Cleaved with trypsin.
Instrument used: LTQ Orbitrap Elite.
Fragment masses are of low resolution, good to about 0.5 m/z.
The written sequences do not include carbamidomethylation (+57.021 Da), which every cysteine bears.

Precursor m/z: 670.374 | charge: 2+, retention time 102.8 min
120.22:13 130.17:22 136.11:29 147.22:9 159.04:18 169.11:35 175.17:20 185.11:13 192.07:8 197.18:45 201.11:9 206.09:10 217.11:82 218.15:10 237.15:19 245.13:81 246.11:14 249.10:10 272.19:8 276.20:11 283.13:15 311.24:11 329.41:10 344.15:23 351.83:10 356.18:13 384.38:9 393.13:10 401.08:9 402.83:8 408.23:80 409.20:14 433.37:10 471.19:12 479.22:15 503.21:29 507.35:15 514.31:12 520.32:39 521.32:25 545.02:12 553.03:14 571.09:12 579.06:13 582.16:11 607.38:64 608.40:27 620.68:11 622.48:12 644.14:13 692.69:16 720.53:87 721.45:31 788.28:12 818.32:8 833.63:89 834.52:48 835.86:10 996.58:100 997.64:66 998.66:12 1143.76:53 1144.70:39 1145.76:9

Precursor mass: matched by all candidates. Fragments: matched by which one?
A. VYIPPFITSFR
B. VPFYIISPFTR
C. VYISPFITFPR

B - VPFYIISPFTR. b and y ions matched to peaks: 3 for A, 12 for B and 4 for C.

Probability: 99%
Fragment matches:
996.58 y8
833.63 y7
720.53 y6
997.64 y8+i
607.38 y5
1143.76 y9
834.52 y7+i
197.18 b2
520.32 y4
1144.70 y9+i
169.11 a2
721.45 y6+i
136.11 imm. Y
608.40 y5+i
344.15 b3
175.17 y1
507.35 b4
479.22 a4
120.22 imm. F
276.20 y2